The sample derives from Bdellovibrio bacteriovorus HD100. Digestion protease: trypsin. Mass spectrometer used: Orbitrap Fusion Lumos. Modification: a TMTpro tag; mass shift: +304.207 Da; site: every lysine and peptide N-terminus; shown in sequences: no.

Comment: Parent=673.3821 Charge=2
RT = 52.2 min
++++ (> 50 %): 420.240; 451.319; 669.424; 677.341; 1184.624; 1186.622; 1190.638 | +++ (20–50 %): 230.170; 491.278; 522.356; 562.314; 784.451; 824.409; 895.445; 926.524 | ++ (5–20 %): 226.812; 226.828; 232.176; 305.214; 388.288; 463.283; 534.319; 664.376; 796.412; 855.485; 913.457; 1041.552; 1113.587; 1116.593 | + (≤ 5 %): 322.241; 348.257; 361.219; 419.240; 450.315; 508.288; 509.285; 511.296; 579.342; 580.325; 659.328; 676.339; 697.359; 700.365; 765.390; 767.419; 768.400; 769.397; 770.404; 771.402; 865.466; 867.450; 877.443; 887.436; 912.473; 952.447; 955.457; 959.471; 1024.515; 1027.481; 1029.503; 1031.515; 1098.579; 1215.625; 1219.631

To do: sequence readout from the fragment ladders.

The precursor sits at m/z 673.3821 with charge 2+, so the neutral mass is 1344.750 Da.

y ions read from the C-terminal end; the starting point is water plus a proton (19.018):
y1 451.319: +432.301 = K(+304.21)
y2 522.356: +71.037 = A
y3 669.424: +147.068 = F
y4 784.451: +115.027 = D
y5 855.485: +71.034 = A
y6 926.524: +71.039 = A
The gap from the last y ion to the whole peptide (MH+) is 419.23, which corresponds to D with the terminal +304.21

Here is the b series, read from the N-terminus and starting from a proton (1.007):
b1 420.240: +419.233 = D with the terminal +304.21
b2 491.278: +71.038 = A
b3 562.314: +71.036 = A
b4 677.341: +115.027 = D
b5 824.409: +147.068 = F
b6 895.445: +71.036 = A
Gap between the last b ion and the whole peptide (MH+, less water): 432.30 = K(+304.21)

DAADFAK matches; calculated mass 1344.753 Da.

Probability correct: 99%
Annotation: 305.214 -> intact tag | 419.240 -> y5-H2O^2 | 420.240 -> b1 | 451.319 -> y1 | 463.283 -> a2 | 491.278 -> b2 | 522.356 -> y2 | 534.319 -> a3 | 562.314 -> b3 | 659.328 -> b4-H2O | 664.376 -> parent-H2O^2 | 669.424 -> y3 | 677.341 -> b4 | 767.419 -> y4-NH3 | 784.451 -> y4 | 796.412 -> a5 | 824.409 -> b5 | 855.485 -> y5 | 867.450 -> a6 | 877.443 -> b6-H2O | 895.445 -> b6 | 926.524 -> y6